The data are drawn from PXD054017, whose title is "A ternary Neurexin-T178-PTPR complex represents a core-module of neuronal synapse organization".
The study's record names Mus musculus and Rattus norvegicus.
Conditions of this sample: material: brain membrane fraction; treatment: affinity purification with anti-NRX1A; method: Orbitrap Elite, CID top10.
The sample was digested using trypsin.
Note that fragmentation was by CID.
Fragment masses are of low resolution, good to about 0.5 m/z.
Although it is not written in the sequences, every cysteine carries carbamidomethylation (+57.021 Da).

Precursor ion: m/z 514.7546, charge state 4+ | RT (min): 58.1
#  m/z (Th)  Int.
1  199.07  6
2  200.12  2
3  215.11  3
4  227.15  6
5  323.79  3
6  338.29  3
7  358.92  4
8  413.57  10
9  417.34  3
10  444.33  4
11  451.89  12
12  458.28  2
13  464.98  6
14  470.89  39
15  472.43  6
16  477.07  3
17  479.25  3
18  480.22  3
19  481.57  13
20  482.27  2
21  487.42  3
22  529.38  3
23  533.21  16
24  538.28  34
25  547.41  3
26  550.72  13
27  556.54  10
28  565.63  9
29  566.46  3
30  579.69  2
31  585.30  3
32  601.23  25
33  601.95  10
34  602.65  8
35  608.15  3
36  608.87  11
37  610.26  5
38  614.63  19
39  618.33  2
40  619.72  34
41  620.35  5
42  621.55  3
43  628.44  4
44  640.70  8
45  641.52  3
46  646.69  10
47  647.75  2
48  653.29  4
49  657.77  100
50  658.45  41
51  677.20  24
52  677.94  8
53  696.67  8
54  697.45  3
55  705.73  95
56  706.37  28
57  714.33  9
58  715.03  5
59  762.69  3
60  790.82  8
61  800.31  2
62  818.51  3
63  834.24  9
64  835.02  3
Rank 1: VDSSSGLGDYLELHIHQ(+0.98)GK (90%)
Formula: C89H138N24O32
Theoretical neutral mass: 2054.9909 Da
Error: -0.8 ppm
Share of listed intensity explained: 36%
Neutral mass: 2054.989 Da
Fragment assignments: {"215.11": "b2", "413.57": "y10^3+", "470.89": "y12^3+", "533.21": "b6", "538.28": "y9^2+", "619.72": "y10^2+", "677.20": "y11^2+", "705.73": "y12^2+", "834.24": "y15^2+"}